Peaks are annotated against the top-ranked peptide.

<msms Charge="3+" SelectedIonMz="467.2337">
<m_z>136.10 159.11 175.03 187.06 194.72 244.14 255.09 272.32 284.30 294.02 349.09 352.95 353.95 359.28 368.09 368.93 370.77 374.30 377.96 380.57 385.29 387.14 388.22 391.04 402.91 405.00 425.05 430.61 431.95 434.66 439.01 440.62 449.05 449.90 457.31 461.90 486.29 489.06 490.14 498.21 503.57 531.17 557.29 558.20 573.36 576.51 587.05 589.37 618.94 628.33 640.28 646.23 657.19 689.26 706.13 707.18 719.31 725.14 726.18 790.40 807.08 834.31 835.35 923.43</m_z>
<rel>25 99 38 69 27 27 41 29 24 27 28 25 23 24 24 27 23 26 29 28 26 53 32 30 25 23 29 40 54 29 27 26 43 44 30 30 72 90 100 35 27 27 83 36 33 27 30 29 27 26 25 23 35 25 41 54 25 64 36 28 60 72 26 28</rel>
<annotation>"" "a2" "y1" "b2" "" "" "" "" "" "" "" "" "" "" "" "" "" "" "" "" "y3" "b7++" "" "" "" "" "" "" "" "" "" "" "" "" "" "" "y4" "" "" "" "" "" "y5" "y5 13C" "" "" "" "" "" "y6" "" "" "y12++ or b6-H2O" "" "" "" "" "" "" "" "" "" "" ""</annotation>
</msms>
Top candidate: SVPEM(+15.99)DPAATIPR
ID confidence: 99%
PTMs: oxidation on M5
Calculated mass: 1398.6813 Da
Intensity explained: 23%
Observed mass: 1398.679 Da
Stretches of unproven order: S1-V2, P3-P7, I11-P12

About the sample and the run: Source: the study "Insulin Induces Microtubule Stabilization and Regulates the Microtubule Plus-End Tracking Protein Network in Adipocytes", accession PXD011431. Organisms in this study: Rattus norvegicus and Mus musculus. The fragment scans are low resolution (about ±0.5 m/z).